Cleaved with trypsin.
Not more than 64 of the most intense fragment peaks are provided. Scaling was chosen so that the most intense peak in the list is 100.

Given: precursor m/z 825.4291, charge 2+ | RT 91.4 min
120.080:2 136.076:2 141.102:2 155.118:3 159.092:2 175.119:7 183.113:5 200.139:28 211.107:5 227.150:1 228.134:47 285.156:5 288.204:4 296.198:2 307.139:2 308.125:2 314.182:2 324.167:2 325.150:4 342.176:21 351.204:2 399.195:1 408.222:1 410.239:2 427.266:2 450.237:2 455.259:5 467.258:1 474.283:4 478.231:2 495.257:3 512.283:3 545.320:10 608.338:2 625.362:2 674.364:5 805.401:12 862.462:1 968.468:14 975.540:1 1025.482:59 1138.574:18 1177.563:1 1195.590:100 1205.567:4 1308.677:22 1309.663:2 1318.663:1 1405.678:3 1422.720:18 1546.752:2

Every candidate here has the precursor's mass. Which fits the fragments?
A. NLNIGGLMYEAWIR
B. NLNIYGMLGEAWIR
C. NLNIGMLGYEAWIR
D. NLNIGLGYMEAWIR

(D)
Matched b and y fragment ions: 14 for A, 11 for B, 13 for C and 17 for D.

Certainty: secure, 99%
Fragment assignments: 136.076 Y immonium | 159.092 W immonium | 175.119 y1 | 200.139 a2 | 211.107 b2-NH3 | 228.134 b2 | 285.156 int(NIG) | 288.204 y2 | 314.182 a3 | 324.167 b3-H2O | 325.150 b3-NH3 | 342.176 b3 | 427.266 a4 | 455.259 b4 | 474.283 y3 | 495.257 b5-NH3 | 512.283 b5 | 545.320 y4 | 608.338 b6-NH3 | 625.362 b6 | 674.364 y5 | 805.401 y6 | 968.468 y7 | 1025.482 y8 | 1138.574 y9 | 1195.590 y10 | 1308.677 y11 | 1405.678 y12-NH3 | 1422.720 y12